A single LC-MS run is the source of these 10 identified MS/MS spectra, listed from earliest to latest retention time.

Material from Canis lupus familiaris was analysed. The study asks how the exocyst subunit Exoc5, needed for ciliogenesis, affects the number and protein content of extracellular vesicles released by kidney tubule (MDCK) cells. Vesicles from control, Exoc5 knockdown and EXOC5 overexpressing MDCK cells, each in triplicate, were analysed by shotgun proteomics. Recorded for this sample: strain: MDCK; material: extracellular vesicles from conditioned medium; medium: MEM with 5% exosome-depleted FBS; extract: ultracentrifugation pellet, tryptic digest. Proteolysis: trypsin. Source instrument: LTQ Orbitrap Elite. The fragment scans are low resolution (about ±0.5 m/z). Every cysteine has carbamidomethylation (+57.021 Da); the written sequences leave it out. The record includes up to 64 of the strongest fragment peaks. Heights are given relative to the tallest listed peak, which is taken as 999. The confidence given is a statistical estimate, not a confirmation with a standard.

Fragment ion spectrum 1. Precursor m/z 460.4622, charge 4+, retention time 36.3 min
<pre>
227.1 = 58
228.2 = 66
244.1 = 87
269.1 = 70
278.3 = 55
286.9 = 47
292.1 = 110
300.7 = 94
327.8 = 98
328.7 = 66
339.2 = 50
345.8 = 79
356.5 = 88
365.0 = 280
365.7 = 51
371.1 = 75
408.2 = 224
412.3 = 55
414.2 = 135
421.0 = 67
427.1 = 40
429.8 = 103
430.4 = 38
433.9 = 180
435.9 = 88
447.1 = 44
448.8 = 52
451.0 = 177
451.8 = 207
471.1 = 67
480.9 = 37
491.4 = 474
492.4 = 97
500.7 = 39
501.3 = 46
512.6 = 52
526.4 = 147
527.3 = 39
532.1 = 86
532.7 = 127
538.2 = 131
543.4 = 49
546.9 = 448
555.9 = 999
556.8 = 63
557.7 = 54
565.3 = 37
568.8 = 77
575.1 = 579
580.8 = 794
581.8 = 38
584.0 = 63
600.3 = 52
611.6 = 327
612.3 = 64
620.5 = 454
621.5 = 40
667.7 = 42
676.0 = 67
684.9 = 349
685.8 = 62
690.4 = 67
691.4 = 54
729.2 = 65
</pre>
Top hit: VKDQEEEGPHFCAHR - 99%
Labelled peaks:
* 690.4 = y5
* 491.4 = y8 2+
* 555.9 = y9 2+
* 620.5 = y10 2+
* 684.9 = y11 2+
* 538.2 = y13 3+
* 580.8 = y14 3+
* 228.2 = b2
* 471.1 = b4
* 600.3 = b5
* 300.7 = b5 2+
* 429.8 = b7 2+
* 575.1 = b10 2+
* 414.2 = y6 2+ or y10 3+

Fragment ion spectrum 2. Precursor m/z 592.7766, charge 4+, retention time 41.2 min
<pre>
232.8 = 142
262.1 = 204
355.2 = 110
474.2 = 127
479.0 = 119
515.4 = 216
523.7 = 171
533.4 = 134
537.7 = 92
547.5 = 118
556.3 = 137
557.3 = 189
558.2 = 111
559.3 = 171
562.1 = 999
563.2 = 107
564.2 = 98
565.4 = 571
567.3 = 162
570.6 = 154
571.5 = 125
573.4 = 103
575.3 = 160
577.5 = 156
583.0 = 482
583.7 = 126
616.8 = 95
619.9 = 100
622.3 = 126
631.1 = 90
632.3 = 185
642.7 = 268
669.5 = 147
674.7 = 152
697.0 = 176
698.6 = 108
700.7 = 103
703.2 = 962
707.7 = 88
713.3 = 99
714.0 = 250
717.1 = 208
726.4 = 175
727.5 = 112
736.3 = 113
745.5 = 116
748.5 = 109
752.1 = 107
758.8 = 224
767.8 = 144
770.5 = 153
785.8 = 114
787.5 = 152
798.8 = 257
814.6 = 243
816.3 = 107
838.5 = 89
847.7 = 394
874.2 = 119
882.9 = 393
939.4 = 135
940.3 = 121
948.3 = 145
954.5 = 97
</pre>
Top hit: TKDVCAPGGDHTRPSDLSPDDK - 90%
Labelled peaks:
* 262.1 = y2
* 474.2 = y4
* 770.5 = y14 2+
* 798.8 = y15 2+
* 882.9 = y17 2+
* 698.6 = b13 2+
* 948.3 = b18 2+
* 703.2 = b20 3+
* 565.4 = y16 3+ or y10 2+
* 847.7 = y16 2+ or b16 2+

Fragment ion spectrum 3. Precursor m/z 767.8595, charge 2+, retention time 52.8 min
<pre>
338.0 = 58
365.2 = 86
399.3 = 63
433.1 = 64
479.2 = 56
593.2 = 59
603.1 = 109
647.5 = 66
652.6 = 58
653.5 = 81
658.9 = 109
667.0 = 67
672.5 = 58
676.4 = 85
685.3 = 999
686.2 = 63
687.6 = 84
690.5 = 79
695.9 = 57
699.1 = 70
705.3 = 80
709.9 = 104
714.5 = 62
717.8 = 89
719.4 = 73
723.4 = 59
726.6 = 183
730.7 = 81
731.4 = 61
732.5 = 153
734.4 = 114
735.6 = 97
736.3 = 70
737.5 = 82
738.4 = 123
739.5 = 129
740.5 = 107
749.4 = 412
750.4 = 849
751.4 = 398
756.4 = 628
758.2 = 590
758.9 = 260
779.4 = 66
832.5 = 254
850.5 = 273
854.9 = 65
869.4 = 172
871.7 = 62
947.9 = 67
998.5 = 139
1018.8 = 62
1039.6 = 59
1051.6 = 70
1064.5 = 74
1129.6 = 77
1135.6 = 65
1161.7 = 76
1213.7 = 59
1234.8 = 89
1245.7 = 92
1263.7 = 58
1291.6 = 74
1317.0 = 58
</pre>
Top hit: TGYSQELAPSDNPR - 99%
Labelled peaks:
* 685.3 = y6
* 756.4 = y7
* 869.4 = y8
* 998.5 = y9
* 1213.7 = y11
* 779.4 = b7
* 850.5 = b8
* 738.4 = y7-H2O
* 832.5 = b8-H2O
* 758.9 = p-H2O 2+
* 686.2 = y6 13C

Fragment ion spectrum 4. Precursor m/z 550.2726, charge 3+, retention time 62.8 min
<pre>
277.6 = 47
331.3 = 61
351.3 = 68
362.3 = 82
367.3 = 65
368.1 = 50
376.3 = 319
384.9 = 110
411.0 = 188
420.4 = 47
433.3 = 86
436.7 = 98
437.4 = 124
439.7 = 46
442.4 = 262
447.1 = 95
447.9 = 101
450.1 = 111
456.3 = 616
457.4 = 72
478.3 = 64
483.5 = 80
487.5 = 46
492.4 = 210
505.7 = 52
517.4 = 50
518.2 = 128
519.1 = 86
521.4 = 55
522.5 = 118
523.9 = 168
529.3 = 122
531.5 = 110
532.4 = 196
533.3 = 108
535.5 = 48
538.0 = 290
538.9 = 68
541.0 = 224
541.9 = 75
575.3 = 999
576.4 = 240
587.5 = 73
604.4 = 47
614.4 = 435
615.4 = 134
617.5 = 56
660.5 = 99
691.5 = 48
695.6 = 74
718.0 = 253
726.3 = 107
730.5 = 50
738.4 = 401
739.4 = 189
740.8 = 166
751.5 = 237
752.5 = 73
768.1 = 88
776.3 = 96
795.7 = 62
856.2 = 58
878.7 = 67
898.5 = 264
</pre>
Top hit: RGVVSDHCYPFVGR - 99%
Labelled peaks:
* 331.3 = y3
* 478.3 = y4
* 575.3 = y5
* 738.4 = y6
* 898.5 = y7
* 450.1 = y7 2+
* 518.2 = y8 2+
* 614.4 = b6
* 751.5 = b7
* 376.3 = b7 2+
* 456.3 = b8 2+
* 538.0 = b9 2+
* 576.4 = y5 13C
* 615.4 = b6 13C
* 739.4 = y6 13C
* 752.5 = b7 13C

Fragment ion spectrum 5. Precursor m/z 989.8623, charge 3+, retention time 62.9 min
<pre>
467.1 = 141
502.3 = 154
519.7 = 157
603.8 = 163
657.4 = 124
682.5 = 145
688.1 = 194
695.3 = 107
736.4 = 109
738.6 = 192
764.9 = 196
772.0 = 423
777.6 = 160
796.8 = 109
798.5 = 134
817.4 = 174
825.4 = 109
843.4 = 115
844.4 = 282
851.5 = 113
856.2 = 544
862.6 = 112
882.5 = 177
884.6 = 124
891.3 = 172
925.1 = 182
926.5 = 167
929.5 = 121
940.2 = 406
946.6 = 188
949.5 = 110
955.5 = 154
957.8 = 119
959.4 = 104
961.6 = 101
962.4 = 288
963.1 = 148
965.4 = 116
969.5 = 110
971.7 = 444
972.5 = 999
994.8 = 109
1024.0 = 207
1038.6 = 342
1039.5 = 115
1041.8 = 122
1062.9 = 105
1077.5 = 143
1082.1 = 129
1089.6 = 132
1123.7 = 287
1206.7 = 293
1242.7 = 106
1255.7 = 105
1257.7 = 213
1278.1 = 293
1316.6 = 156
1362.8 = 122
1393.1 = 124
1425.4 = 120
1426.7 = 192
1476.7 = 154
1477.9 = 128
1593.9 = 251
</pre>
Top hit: AQAAAATPAPAPAPAPAPAPAPAPASTPAAQAPK - 90%
Labelled peaks:
* 1038.6 = y11
* 1206.7 = y13
* 688.1 = y15 2+
* 772.0 = y17 2+
* 856.2 = y19 2+
* 940.2 = y21 2+
* 1024.0 = y23 2+
* 1242.7 = y28 2+
* 1089.6 = b13
* 1257.7 = b15
* 1593.9 = b19
* 1362.8 = b32 2+
* 682.5 = y7 or b8
* 1039.5 = y11 13C

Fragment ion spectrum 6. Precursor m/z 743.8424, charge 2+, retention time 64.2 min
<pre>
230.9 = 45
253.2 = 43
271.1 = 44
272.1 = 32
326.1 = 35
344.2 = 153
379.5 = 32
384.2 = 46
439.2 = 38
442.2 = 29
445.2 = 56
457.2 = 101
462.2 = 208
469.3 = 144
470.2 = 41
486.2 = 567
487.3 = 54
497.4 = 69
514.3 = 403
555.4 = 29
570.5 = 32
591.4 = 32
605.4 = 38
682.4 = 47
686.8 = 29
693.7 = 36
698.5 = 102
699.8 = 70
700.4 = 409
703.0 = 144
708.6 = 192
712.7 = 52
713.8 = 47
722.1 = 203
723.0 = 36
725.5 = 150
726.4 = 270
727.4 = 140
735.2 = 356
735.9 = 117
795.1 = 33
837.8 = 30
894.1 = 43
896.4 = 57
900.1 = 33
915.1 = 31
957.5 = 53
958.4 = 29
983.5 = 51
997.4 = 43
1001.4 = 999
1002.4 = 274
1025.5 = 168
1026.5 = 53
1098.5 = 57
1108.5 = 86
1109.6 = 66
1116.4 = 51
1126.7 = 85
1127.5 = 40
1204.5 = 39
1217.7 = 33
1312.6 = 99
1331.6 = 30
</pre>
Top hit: RLTDSYCETWR - 99%
Labelled peaks:
* 462.2 = y3
* 591.4 = y4
* 1001.4 = y7
* 1116.4 = y8
* 486.2 = b4
* 1025.5 = b8
* 1126.7 = b9
* 1312.6 = b10
* 344.2 = y2-NH3
* 445.2 = y3-NH3
* 253.2 = b2-NH3
* 469.3 = b4-NH3
* 555.4 = b5-H2O
* 1108.5 = b9-H2O
* 997.4 = a8
* 735.2 = p-H2O 2+
* 470.2 = b4-NH3 13C
* 487.3 = b4 13C
* 1002.4 = y7 13C
* 1026.5 = b8 13C
* 1127.5 = b9 13C

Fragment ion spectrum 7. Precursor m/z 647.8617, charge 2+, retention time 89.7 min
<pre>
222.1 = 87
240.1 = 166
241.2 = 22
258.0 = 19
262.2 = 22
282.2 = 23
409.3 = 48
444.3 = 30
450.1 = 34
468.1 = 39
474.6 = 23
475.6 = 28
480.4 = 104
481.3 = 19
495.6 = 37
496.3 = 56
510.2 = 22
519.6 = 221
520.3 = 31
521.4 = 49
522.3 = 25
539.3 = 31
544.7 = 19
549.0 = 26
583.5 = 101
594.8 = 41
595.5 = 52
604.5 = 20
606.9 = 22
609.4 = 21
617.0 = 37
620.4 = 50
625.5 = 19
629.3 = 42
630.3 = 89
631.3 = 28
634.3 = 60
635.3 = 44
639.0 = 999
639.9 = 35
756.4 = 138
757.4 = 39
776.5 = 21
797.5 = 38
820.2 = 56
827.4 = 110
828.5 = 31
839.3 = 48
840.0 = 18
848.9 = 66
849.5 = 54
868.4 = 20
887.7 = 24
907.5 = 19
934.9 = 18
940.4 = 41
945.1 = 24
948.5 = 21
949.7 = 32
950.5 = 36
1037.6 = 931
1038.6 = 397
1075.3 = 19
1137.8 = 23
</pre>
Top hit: EKPLALYAFSR - 99%
Labelled peaks:
* 262.2 = y2
* 409.3 = y3
* 480.4 = y4
* 756.4 = y6
* 827.4 = y7
* 940.4 = y8
* 1037.6 = y9
* 519.6 = y9 2+
* 583.5 = y10 2+
* 539.3 = b5
* 240.1 = b2-H2O
* 521.4 = b5-H2O
* 634.3 = b6-H2O
* 797.5 = b7-H2O
* 868.4 = b8-H2O
* 639.0 = p-H2O 2+
* 481.3 = y4 13C
* 757.4 = y6 13C
* 828.5 = y7 13C
* 1038.6 = y9 13C

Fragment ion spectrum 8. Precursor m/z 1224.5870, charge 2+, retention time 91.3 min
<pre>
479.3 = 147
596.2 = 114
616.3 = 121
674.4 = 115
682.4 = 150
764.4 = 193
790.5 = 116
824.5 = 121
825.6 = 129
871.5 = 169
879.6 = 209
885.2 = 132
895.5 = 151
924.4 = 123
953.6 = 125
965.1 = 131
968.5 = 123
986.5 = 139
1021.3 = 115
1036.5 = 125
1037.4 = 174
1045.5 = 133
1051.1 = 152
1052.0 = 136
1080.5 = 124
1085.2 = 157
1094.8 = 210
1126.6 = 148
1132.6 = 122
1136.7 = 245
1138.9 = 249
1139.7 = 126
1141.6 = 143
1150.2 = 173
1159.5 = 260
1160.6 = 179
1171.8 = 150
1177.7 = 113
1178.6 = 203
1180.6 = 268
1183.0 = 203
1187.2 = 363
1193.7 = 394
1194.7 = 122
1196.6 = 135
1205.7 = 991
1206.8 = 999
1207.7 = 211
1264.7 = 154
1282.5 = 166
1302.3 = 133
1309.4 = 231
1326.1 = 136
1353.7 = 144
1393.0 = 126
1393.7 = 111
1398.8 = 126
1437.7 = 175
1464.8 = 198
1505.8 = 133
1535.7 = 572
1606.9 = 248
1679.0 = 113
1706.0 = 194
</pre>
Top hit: EAAEAATVVAAAEAGAGEDAHSQPPK - 90%
Labelled peaks:
* 764.4 = y7
* 879.6 = y8
* 1136.7 = y11
* 1193.7 = y12
* 1264.7 = y13
* 1393.7 = y14
* 1464.8 = y15
* 1535.7 = y16
* 1606.9 = y17
* 1706.0 = y18
* 953.6 = y20 2+
* 824.5 = b9-H2O
* 895.5 = b10-H2O
* 1194.7 = y12 13C

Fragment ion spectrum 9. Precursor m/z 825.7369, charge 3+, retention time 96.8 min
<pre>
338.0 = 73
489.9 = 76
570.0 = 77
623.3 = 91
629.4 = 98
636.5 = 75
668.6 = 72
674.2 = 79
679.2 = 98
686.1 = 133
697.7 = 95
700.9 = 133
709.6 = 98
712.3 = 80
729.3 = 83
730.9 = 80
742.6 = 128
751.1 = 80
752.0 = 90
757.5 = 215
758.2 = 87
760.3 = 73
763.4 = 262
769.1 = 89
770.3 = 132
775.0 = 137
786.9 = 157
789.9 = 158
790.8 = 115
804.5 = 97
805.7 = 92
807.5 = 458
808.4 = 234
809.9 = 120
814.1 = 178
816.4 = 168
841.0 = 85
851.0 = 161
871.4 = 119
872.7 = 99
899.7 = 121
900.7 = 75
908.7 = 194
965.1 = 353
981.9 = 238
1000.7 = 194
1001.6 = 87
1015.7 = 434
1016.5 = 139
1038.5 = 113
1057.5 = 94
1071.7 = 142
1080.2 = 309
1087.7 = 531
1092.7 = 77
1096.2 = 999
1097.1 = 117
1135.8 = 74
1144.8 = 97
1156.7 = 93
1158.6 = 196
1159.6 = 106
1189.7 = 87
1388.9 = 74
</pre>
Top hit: STQETIDKTANQASETFSGFGKK - 99%
Labelled peaks:
* 623.3 = y6
* 770.3 = y7
* 871.4 = y8
* 1000.7 = y9
* 1087.7 = y10
* 1158.6 = y11
* 700.9 = y13 2+
* 786.9 = y15 2+
* 851.0 = y16 2+
* 908.7 = y17 2+
* 965.1 = y18 2+
* 1015.7 = y19 2+
* 1080.2 = y20 2+
* 763.4 = y21 3+
* 1189.7 = b11
* 1388.9 = b13
* 1057.5 = b10-H2O
* 686.1 = b13-H2O 2+
* 1001.6 = y9 13C
* 1159.6 = y11 13C

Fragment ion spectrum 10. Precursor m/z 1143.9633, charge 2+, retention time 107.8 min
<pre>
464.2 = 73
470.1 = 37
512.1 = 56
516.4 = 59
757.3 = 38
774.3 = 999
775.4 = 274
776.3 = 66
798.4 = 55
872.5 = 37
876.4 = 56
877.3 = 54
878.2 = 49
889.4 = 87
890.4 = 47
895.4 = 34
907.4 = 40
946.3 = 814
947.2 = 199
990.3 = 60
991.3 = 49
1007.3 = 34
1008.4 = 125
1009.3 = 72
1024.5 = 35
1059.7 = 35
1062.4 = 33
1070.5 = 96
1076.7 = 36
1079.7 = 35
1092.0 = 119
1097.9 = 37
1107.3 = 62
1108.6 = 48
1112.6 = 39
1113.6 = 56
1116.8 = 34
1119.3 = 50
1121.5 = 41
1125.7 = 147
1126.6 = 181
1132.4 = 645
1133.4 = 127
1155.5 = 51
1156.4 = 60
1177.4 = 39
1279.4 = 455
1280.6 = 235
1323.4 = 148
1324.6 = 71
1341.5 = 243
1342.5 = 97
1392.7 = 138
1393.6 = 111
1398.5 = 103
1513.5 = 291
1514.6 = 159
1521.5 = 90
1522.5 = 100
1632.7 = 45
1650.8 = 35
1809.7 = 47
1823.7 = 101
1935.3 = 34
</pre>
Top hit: TCSECQELFWGDPNVECR - 99%
Labelled peaks:
* 464.2 = y3
* 774.3 = y6
* 889.4 = y7
* 946.3 = y8
* 1132.4 = y9
* 1279.4 = y10
* 1392.7 = y11
* 1521.5 = y12
* 1809.7 = y14
* 895.4 = b7
* 1008.4 = b8
* 1155.5 = b9
* 1341.5 = b10
* 1398.5 = b11
* 1513.5 = b12
* 1823.7 = b15
* 757.3 = y6-NH3
* 872.5 = y7-NH3
* 1632.7 = y13-NH3
* 990.3 = b8-H2O
* 1323.4 = b10-H2O
* 775.4 = y6 13C
* 890.4 = y7 13C
* 947.2 = y8 13C
* 1009.3 = b8 13C
* 1133.4 = y9 13C
* 1280.6 = y10 13C
* 1342.5 = b10 13C
* 1393.6 = y11 13C
* 1514.6 = b12 13C
* 1522.5 = y12 13C